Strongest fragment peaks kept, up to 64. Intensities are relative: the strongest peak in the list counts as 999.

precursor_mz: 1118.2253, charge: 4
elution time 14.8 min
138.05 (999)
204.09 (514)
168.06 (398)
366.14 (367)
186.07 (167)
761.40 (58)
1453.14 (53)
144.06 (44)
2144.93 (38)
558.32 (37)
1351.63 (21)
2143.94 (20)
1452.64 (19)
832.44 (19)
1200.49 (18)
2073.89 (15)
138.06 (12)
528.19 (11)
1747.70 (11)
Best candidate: not identified
Observed mass: 4468.872 Da

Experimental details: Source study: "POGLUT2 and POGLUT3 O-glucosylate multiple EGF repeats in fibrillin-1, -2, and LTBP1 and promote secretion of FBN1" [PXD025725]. organism=Homo sapiens. The sample: strain: HEK293T; material: recombinant protein purified from conditioned medium; genotype: wild type; protein: LTBP1. The proteins had been digested by trypsin. Mass spectrometer Q Exactive, fragmentation HCD.